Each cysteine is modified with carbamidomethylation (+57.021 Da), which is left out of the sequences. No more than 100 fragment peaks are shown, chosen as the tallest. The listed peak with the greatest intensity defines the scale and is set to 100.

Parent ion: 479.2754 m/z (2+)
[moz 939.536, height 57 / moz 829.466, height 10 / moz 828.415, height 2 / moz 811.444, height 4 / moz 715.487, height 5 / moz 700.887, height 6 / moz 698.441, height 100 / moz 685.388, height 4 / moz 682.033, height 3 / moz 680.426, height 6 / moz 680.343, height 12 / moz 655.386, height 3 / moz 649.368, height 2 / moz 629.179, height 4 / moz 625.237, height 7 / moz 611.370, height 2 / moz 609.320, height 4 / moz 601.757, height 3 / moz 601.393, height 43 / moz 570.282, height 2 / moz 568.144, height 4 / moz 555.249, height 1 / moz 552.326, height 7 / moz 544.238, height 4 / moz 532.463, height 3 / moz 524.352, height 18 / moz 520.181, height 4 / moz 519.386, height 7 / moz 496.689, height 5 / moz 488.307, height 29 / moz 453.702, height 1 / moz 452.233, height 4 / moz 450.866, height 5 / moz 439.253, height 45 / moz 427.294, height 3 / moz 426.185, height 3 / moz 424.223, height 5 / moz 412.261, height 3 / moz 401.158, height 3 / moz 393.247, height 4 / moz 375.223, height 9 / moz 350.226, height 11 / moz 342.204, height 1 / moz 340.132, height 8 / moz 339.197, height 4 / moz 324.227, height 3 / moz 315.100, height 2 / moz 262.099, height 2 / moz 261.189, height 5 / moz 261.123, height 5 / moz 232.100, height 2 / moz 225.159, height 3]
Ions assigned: 324.227 internal PLL, 340.132 b3-NH3, 342.204 internal LLD, 375.223 y3, 439.253 internal PLLD, 452.233 b4-H2O, 488.307 y4, 601.393 y5, 680.343 b6-H2O, 680.426 y6-H2O, 698.441 y6, 811.444 b7
Assignment: QMPLLDLK [firm, 99%]
Elemental formula: C43H76N10O12S | Monoisotopic mass: 956.5365 Da | Cleavages seen: 5 of 7 | Stretches of unproven order: Q1-M2, D6-L7

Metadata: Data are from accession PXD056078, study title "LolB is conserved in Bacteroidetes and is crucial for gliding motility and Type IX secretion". Species: Flavobacterium johnsoniae. Cleaved with trypsin. The data come from timsTOF Pro.